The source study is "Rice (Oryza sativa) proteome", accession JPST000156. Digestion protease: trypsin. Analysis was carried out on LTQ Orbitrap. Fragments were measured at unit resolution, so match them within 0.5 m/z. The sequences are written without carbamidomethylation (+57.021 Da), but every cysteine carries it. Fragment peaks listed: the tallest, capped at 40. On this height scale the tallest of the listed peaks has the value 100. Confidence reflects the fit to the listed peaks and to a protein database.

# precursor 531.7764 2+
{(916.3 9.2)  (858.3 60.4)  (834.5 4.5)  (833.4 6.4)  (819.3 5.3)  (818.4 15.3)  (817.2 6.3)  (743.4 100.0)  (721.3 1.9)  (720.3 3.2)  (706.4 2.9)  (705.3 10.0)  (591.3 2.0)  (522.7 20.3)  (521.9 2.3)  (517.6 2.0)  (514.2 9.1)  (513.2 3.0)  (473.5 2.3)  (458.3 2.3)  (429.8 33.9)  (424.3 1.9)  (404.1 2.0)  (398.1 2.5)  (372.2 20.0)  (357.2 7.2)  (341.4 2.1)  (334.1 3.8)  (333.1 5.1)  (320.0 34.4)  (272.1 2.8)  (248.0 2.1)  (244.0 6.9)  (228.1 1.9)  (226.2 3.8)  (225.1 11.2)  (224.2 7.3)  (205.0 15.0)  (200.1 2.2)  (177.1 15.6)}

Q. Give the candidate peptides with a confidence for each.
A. GFDPETGIVK (very high, 99%)

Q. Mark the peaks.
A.
a_2+ 177.1
b_2+ 205.0
y_2-H2O+ 228.1
b_3+ 320.0
y_7++ 372.2
y_4-H2O+ 398.1
y_8++ 429.8
prec-H2O++ 522.7
y_7+ 743.4
b_8+ 817.2
y_8+ 858.3
b_9+ 916.3

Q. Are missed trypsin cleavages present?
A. No, none.

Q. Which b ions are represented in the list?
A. b2, b3, b8 and b9.

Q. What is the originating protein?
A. Os05g0155300 protein (Os05g0155300, B9FHF1), residues 211 to 220.